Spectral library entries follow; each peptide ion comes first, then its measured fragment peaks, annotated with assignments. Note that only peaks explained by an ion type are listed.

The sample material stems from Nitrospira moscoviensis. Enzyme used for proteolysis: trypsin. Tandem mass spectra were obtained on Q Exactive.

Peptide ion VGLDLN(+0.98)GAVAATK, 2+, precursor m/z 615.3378
86.097 [100] = immonium L/I
129.102 [15] = a2
130.086 [4] = y1-NH3
143.117 [14] = int. GL-CO
147.112 [11] = y1
157.096 [21] = b2
171.112 [12] = int. GL
201.122 [13] = int. LD-CO
229.117 [15] = int. LD
230.149 [4] = y2-H2O
244.091 [6] = int. N(+0.98)GA
248.159 [11] = y2
270.179 [8] = b3
286.138 [29] = int. GLD
319.196 [15] = y3
343.159 [6] = int. N(+0.98)GAV
372.225 [3] = y4-H2O
385.206 [22] = b4
390.232 [22] = y4
489.301 [9] = y5
560.337 [3] = y6
617.357 [15] = y7
714.374 [5] = y8-H2O
732.385 [50] = y8
845.470 [16] = y9
942.479 [3] = y10-H2O
960.492 [19] = y10
1130.596 [5] = y12
Reliability: almost certain

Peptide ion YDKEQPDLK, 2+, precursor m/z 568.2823
84.081 [33] = immonium K-NH3
86.097 [22] = immonium L/I
102.055 [9] = immonium E
129.102 [100] = y1-H2O
130.086 [25] = y1-NH3
136.075 [76] = immonium Y
147.112 [40] = y1
213.086 [13] = int. PD
226.117 [12] = int. QP
242.183 [5] = y2-H2O
244.127 [8] = int. DK
251.103 [10] = a2
258.106 [8] = int. EQ
260.196 [55] = y2
279.097 [7] = b2
472.273 [21] = y4
518.217 [8] = b4-H2O
536.230 [12] = b4
583.304 [9] = y5-NH3
857.462 [13] = y7
876.369 [8] = b7
972.486 [8] = y8
Reliability: almost certain